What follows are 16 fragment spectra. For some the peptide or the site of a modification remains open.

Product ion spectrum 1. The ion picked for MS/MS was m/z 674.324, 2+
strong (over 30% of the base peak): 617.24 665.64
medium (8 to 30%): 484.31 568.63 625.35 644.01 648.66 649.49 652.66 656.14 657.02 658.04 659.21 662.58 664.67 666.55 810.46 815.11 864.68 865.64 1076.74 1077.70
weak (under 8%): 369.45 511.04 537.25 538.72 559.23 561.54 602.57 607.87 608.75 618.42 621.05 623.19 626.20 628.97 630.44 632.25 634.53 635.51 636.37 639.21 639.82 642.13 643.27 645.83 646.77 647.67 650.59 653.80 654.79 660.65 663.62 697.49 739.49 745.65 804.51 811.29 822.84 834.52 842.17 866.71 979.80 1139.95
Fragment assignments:
- 864.68: y9
- 1076.74: y11
- 617.24: y12^2+
- 369.45: b3
- 484.31: b4
- 665.64: p-18^2+
Best candidate: DRPDGGYQVGGAR - 90%

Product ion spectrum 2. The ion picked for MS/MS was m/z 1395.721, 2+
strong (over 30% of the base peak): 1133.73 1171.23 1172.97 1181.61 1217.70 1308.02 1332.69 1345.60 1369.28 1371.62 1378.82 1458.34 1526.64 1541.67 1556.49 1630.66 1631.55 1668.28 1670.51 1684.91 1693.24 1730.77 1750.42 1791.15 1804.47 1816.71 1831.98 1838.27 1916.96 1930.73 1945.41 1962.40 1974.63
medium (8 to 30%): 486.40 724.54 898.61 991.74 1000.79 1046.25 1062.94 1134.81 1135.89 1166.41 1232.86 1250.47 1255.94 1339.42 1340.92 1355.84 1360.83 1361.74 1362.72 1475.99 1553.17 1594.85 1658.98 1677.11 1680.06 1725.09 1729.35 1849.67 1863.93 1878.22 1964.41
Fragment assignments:
- 991.74: y9
- 1133.73: y11
- 1232.86: y12
- 1791.15: y17
- 1339.42: y27^2+
- 1000.79: b11
- 1658.98: y16-17
- 1134.81: y11 isotope
Best candidate: IIMSAGVSAGIDSNLEVAALLADETMAK - 90%

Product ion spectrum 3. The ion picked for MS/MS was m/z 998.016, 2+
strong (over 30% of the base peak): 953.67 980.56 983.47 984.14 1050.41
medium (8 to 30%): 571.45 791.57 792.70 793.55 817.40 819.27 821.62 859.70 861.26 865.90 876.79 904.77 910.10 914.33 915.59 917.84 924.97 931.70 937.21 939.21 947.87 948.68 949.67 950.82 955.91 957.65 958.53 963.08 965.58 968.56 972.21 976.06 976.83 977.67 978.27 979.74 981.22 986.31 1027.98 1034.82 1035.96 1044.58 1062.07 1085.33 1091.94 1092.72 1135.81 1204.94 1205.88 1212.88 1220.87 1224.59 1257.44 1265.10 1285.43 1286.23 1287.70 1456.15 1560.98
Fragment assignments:
- 1034.82: y9
- 1091.94: y10
- 1204.94: y11
- 571.45: b6
- 791.57: b8
- 904.77: b9
- 1205.88: y11 isotope
Best candidate: MVVIGAGYIGLEMGSVWGR - 90%

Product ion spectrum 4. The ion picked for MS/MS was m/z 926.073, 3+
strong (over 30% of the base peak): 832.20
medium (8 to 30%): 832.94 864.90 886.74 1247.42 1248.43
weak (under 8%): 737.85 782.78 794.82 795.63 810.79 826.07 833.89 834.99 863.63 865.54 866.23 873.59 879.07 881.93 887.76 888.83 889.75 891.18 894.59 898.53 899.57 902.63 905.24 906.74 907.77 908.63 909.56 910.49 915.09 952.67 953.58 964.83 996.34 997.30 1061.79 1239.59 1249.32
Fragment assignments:
- 905.24: y8
- 952.67: y18^2+
- 1247.42: y23^2+
- 864.90: y24^3+
Best candidate: LAVPEM[+15.9949]ESGAPDSM[+15.9949]HATDATVDDTQR - 90%

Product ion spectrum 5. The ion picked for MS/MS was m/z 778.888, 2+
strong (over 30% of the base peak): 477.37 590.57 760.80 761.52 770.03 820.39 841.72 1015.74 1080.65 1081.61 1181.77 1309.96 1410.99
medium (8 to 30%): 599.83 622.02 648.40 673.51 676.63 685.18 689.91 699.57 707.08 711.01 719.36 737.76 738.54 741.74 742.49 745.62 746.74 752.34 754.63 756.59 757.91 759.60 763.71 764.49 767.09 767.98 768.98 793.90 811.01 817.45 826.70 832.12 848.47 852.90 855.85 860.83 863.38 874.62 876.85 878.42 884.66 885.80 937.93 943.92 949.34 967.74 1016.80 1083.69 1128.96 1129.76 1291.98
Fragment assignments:
- 477.37: y4
- 590.57: y5
- 737.76: y6
- 884.66: y7
- 1015.74: y8
- 1128.96: y9
- 673.51: b6
- 820.39: b7
- 967.74: b8
- 1080.65: b9
- 1181.77: b10
- 1309.96: b11
- 1410.99: b12
- 770.03: p-18^2+
- 885.80: y7 isotope
- 1016.80: y8 isotope
- 1081.61: b9 isotope
- 1129.76: y9 isotope
Best candidate: GLEELMM[+15.9949]FLTQTK - 95%

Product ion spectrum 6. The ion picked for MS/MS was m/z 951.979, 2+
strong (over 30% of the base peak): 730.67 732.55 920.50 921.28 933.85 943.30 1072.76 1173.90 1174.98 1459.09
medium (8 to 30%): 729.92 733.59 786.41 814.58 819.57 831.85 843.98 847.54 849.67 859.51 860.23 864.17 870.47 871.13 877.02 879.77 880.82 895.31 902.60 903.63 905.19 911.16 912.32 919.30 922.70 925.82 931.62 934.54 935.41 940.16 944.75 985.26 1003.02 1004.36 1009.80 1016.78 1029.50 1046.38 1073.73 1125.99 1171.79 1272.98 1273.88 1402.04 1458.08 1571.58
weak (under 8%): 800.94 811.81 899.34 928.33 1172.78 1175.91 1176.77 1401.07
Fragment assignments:
- 732.55: y6
- 944.75: y8
- 1072.76: y10
- 1173.90: y11
- 1272.98: y12
- 1401.07: y14
- 1458.08: y15
- 786.41: y16^2+
- 895.31: y18^2+
- 730.67: b8
- 1171.79: b13
- 814.58: b9-17 or y7-17
- 831.85: y7 or b9
- 943.30: p-18^2+
- 733.59: y6 isotope
- 1073.73: y10 isotope
- 1172.78: b13 isotope
- 1174.98: y11 isotope
- 1273.88: y12 isotope
Best candidate: NAM[+15.9949]LGGAVTGALVSFGEHR - 99%

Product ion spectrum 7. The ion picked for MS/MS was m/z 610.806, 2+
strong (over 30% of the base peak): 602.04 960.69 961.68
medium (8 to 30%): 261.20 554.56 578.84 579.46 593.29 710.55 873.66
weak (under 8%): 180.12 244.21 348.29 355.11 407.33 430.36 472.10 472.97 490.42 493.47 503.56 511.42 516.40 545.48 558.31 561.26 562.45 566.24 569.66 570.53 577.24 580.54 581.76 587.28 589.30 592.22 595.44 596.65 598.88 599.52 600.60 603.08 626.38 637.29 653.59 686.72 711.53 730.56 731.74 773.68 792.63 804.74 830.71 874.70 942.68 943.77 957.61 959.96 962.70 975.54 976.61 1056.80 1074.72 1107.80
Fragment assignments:
- 490.42: y4
- 653.59: y5
- 710.55: y6
- 873.66: y7
- 960.69: y8
- 1107.80: y9
- 554.56: y9^2+
- 261.20: b2
- 348.29: b3
- 511.42: b4
- 975.54: b8
- 1074.72: b9
- 942.68: y8-18
- 493.47: b4-18
- 957.61: b8-18
- 602.04: p-18^2+
- 711.53: y6 isotope
- 874.70: y7 isotope
- 961.68: y8 isotope
- 976.61: b8 isotope
Best candidate: LM[+15.9949]SYGYMLVK - 99%

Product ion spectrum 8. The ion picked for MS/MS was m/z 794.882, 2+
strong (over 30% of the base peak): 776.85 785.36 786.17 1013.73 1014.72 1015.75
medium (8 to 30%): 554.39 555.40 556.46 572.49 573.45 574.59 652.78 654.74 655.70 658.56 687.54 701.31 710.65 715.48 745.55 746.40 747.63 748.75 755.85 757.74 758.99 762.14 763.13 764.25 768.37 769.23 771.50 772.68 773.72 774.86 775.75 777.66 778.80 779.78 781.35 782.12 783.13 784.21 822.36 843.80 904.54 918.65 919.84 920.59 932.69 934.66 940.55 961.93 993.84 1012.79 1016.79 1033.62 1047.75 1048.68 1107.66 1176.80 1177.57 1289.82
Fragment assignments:
- 658.56: y6
- 918.65: y8
- 1047.75: y9
- 1176.80: y10
- 1289.82: y11
- 786.17: p-18^2+
- 1048.68: y9 isotope
Best candidate: VAELEEEMSSLHSK - 90%

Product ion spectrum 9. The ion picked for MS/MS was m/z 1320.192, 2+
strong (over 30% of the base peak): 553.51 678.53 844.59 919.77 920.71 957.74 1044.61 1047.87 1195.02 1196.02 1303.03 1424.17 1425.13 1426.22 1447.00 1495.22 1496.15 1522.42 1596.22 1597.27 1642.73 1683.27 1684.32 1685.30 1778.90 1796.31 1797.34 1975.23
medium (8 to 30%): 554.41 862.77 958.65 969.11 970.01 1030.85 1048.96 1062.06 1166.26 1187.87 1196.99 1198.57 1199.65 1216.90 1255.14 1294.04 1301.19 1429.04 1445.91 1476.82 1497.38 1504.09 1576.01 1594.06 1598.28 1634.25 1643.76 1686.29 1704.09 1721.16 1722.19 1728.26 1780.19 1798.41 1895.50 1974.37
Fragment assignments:
- 553.51: y5
- 862.77: y8
- 919.77: y9
- 1047.87: y10
- 1195.02: y11
- 1424.17: y13
- 1495.22: y14
- 1596.22: y15
- 1683.27: y16
- 1796.31: y17
- 1895.50: y18
- 1255.14: y24^2+
- 844.59: b8
- 957.74: b9
- 1044.61: b10
- 1216.90: b12
- 1445.91: b14
- 1721.16: b16
- 1974.37: b19
- 1030.85: y10-17
- 1429.04: b14-17
- 1576.01: b15-17
- 1704.09: b16-17
- 554.41: y5 isotope
- 920.71: y9 isotope
- 958.65: b9 isotope
- 1048.96: y10 isotope
- 1196.02: y11 isotope
- 1425.13: y13 isotope
- 1597.27: y15 isotope
- 1684.32: y16 isotope
- 1722.19: b16 isotope
Best candidate: MGDSQPEVLSTATQFQGPVLPIVPK - 99%

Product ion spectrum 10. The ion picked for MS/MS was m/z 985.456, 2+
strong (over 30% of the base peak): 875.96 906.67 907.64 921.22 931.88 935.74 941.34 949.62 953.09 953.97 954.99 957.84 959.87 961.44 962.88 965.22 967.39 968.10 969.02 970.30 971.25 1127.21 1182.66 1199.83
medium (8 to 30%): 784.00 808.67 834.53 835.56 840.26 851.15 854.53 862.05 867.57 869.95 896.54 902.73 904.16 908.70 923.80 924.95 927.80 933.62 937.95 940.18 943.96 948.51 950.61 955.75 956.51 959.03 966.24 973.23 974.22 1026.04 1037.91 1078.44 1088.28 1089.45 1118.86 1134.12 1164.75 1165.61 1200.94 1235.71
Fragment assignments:
- 834.53: y7
- 933.62: y8
- 906.67: y16^2+
- 1235.71: b12
Best candidate: ASPASEDIHEVVEDEQSK - 90%

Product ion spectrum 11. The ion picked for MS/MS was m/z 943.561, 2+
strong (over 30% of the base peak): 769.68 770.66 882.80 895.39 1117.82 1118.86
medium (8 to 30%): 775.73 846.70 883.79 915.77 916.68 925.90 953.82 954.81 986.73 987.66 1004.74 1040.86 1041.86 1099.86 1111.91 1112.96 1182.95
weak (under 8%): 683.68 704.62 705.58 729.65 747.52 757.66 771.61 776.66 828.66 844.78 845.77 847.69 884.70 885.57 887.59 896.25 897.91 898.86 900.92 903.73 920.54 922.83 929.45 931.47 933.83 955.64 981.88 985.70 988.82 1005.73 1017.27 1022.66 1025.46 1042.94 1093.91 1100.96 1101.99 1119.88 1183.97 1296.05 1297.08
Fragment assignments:
- 769.68: y7
- 882.80: y8
- 953.82: y9
- 1040.86: y10
- 1111.91: y11
- 1182.95: y12
- 1296.05: y13
- 704.62: b7
- 775.73: b8
- 846.70: b9
- 933.83: b10
- 1004.74: b11
- 1117.82: b12
- 1093.91: y11-18
- 757.66: b8-18
- 828.66: b9-18
- 915.77: b10-18
- 986.73: b11-18
- 1099.86: b12-18
- 770.66: y7 isotope
- 776.66: b8 isotope
- 847.69: b9 isotope
- 883.79: y8 isotope
- 916.68: b10-18 isotope
- 954.81: y9 isotope
- 1005.73: b11 isotope
- 1041.86: y10 isotope
- 1100.96: b12-18 isotope
- 1112.96: y11 isotope
- 1118.86: b12 isotope
- 1183.97: y12 isotope
- 1297.08: y13 isotope
Best candidate: YAVVSALAASAIPSLLLAR - 99%

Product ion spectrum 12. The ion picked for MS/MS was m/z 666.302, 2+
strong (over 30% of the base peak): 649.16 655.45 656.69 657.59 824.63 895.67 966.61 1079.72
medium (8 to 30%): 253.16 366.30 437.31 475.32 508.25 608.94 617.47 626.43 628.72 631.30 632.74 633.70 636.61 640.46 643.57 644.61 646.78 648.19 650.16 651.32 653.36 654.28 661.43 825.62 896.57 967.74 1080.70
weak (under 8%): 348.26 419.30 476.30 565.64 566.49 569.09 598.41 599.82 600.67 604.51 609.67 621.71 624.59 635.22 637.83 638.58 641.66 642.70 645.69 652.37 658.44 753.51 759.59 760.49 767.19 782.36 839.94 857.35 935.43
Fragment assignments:
- 475.32: y4
- 604.51: y5
- 661.43: y6
- 824.63: y7
- 895.67: y8
- 966.61: y9
- 1079.72: y10
- 608.94: y11^2+
- 253.16: b2
- 366.30: b3
- 437.31: b4
- 508.25: b5
- 857.35: b8
- 348.26: b3-18
- 419.30: b4-18
- 653.36: b6-18
- 657.59: p-18^2+
- 476.30: y4 isotope
- 825.62: y7 isotope
- 967.74: y9 isotope
- 1080.70: y10 isotope
Best candidate: DHIAAYGEGNER - 99%

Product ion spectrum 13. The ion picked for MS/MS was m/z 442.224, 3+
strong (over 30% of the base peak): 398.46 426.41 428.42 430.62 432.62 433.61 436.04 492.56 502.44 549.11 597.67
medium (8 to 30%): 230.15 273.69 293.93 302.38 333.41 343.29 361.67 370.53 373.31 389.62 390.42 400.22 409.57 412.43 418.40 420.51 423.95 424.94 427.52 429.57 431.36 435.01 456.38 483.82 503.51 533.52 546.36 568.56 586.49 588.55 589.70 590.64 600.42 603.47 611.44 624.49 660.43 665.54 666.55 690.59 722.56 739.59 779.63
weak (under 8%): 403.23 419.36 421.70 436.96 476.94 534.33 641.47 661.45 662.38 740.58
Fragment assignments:
- 373.31: y3
- 502.44: y4
- 665.54: y5
- 333.41: y5^2+
- 722.56: y6
- 779.63: y7
- 597.67: y10^2+
- 546.36: b4
- 273.69: b4^2+
- 603.47: b5
- 302.38: b5^2+
- 660.43: b6
- 412.43: b7^2+
- 476.94: b8^2+
- 533.52: b9^2+
- 400.22: b3-17
- 403.23: b7-18^2+
- 503.51: y4 isotope
Best candidate: MREEGGYELIK - 50%; else MREEGGYEIIK - 50%
Mass alone cannot separate the I and L versions.

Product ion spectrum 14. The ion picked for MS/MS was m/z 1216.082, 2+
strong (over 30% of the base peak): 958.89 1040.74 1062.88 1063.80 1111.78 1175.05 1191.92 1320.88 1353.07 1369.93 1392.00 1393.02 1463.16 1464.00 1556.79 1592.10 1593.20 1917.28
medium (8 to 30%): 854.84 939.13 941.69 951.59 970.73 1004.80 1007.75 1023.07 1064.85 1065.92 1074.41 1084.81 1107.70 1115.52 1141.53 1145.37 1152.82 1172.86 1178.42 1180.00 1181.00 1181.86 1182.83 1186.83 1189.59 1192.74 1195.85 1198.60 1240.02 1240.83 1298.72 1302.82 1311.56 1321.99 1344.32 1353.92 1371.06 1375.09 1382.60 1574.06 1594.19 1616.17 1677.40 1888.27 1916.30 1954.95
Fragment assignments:
- 1062.88: y9
- 1191.92: y10
- 1320.88: y11
- 1392.00: y12
- 1463.16: y13
- 1592.10: y14
- 1916.30: y17
- 958.89: y17^2+
- 1172.86: y21^2+
- 1040.74: b10
- 1111.78: b11
- 1240.83: b12
- 1369.93: b13
- 1574.06: y14-18
- 941.69: a9
- 1063.80: y9 isotope
- 1192.74: y10 isotope
- 1321.99: y11 isotope
- 1371.06: b13 isotope
- 1393.02: y12 isotope
- 1917.28: y17 isotope
Best candidate: SLADEPQVEAAEEPEYQVLDAK - 90%

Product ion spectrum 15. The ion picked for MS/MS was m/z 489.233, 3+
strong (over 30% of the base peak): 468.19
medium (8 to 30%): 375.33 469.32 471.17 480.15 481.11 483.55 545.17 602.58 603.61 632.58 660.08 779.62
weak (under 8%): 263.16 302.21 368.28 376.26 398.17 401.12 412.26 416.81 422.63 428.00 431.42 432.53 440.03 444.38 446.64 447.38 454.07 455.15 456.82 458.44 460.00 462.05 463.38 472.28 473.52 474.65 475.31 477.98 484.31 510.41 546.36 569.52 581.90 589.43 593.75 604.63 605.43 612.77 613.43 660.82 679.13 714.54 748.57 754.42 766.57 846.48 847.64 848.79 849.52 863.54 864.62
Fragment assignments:
- 375.33: y3
- 545.17: y9^2+
- 602.58: y10^2+
- 660.08: y11^2+
- 263.16: b2
- 863.54: b7
- 483.55: p-18^3+
- 376.26: y3 isotope
- 864.62: b7 isotope
Best candidate: M[+15.9949]DDLKDELDSLR - 99%

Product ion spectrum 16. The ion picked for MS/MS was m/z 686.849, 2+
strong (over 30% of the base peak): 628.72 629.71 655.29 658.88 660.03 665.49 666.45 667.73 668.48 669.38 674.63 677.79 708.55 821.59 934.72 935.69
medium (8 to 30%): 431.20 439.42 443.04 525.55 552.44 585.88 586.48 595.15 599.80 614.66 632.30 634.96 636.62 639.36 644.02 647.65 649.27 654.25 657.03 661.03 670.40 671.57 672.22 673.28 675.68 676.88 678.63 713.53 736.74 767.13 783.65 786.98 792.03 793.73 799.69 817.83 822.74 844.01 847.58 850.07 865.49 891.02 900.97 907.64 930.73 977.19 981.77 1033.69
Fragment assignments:
- 708.55: y6
- 821.59: y7
- 934.72: y8
- 1033.69: y9
- 439.42: b4
- 552.44: b5
- 665.49: b6
- 865.49: b8
- 847.58: b8-18
- 677.79: p-18^2+
- 822.74: y7 isotope
Best candidate: DSHVLLTVM[+15.9949]EGR - 99%

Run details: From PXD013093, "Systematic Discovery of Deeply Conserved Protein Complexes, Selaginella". Derived from Selaginella moellendorffii. Enzyme: trypsin. The data come from Orbitrap Fusion Lumos. MS2 resolution: low (0.5 m/z tolerance).